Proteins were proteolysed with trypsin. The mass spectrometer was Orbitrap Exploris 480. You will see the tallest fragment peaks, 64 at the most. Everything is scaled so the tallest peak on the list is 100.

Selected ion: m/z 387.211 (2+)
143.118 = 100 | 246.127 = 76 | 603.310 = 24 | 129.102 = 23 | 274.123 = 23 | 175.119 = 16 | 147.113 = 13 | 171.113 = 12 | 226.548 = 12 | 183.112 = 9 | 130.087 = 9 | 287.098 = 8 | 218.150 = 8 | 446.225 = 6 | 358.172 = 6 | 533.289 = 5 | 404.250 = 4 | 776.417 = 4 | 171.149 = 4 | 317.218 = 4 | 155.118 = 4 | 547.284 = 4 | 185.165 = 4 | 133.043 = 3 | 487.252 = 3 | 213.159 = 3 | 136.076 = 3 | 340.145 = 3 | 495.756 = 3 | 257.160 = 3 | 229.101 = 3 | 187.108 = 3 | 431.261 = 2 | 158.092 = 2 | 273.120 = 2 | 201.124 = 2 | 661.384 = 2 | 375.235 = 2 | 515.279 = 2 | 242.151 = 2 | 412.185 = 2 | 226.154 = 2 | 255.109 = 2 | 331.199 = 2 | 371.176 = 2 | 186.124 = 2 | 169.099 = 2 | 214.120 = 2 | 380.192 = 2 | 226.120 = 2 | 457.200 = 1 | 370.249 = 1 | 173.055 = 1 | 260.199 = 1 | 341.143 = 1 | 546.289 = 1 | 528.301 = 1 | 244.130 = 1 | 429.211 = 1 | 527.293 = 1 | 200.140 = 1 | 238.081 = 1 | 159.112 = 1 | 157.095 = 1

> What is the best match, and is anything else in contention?
GIGDNVAK
Est. probability: 0.99

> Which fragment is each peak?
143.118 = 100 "a(2)" | 246.127 = 76 "unknown" | 603.310 = 24 "y(6)" | 129.102 = 23 "y(1)-H2O" | 274.123 = 23 "unknown" | 175.119 = 16 "unknown" | 147.113 = 13 "y(1)" | 171.113 = 12 "b(2)" | 226.548 = 12 "unknown" | 183.112 = 9 "unknown" | 130.087 = 9 "y(1)-NH3" | 287.098 = 8 "internal GDN" | 218.150 = 8 "y(2)" | 446.225 = 6 "unknown" | 358.172 = 6 "unknown" | 533.289 = 5 "unknown" | 404.250 = 4 "unknown" | 776.417 = 4 "unknown" | 171.149 = 4 "unknown" | 317.218 = 4 "y(3)" | 155.118 = 4 "unknown" | 547.284 = 4 "unknown" | 185.165 = 4 "unknown" | 133.043 = 3 "unknown" | 487.252 = 3 "unknown" | 213.159 = 3 "unknown" | 136.076 = 3 "unknown" | 340.145 = 3 "unknown" | 495.756 = 3 "unknown" | 257.160 = 3 "unknown" | 229.101 = 3 "unknown" | 187.108 = 3 "unknown" | 431.261 = 2 "y(4)" | 158.092 = 2 "unknown" | 273.120 = 2 "unknown" | 201.124 = 2 "y(2)-NH3" | 661.384 = 2 "unknown" | 375.235 = 2 "unknown" | 515.279 = 2 "unknown" | 242.151 = 2 "unknown" | 412.185 = 2 "unknown" | 226.154 = 2 "unknown" | 255.109 = 2 "unknown" | 331.199 = 2 "unknown" | 371.176 = 2 "unknown" | 186.124 = 2 "unknown" | 169.099 = 2 "unknown" | 214.120 = 2 "unknown" | 380.192 = 2 "unknown" | 226.120 = 2 "unknown" | 457.200 = 1 "b(5)" | 370.249 = 1 "unknown" | 173.055 = 1 "unknown" | 260.199 = 1 "unknown" | 341.143 = 1 "unknown" | 546.289 = 1 "y(5)" | 528.301 = 1 "unknown" | 244.130 = 1 "unknown" | 429.211 = 1 "a(5)" | 527.293 = 1 "unknown" | 200.140 = 1 "a(3)" | 238.081 = 1 "unknown" | 159.112 = 1 "unknown" | 157.095 = 1 "unknown"

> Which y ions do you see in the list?
y1, y2, y3, y4, y5 and y6.

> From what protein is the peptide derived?
DNA polymerase III PolC-type (polC, H9UEM6), residues 1339 to 1346.